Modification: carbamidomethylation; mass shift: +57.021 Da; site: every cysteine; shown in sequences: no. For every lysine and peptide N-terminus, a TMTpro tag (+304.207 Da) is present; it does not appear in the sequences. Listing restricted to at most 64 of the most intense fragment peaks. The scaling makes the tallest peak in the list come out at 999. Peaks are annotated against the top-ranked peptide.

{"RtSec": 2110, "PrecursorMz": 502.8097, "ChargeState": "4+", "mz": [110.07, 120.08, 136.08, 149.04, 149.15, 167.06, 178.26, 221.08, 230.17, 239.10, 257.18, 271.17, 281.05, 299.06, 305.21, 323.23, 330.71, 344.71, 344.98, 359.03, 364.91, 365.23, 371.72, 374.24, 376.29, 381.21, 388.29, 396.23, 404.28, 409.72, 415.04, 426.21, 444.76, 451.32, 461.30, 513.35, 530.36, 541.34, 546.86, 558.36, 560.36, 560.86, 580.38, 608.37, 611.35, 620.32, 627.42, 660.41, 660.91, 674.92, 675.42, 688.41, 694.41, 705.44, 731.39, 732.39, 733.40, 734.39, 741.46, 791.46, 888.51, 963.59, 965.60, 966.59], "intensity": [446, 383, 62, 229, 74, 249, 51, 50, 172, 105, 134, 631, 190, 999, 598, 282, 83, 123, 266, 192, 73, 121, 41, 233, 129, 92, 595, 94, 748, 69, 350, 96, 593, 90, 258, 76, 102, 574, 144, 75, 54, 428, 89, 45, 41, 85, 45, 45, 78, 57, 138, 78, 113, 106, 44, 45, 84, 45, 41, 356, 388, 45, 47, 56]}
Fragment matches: 694.41 = y3 +KNE; 791.46 = y4 +P; 396.23 = y4 2+; 888.51 = y5 +P; 444.76 = y5 2+; 660.91 = y6 2+ +K; 404.28 = b1 +V; 541.34 = b2 +H; 271.17 = b2 2+; 688.41 = b3 +F; 344.71 = b3 2+; 560.86 = b4 2+ +K; 374.24 = b4 3+; 376.29 = a1; 513.35 = a2; 660.41 = a3; 530.36 = int(KP); 580.38 = int(FK); 627.42 = int(KPP); 741.46 = int(PPKN); 110.07 = imm H; 120.08 = imm F; 305.21 = cleaved tag
Match: VHFKPPKNE (0.99)
Error: +0.5 ppm | Explained intensity: 51% | Cleavages seen: 6 of 8 | Protein match: Protein MIX23 (Mix23, Q8R3Q6) | Residues: 136-144 | Taxon: Mus musculus | Order not shown by the fragments: K7-E9

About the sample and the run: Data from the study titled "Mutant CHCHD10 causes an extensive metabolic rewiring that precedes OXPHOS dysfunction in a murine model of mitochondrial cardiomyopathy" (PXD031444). The material is from Mus musculus. The sample: material: heart. Cleaved with trypsin. Acquisition: HCD on Orbitrap Fusion Lumos.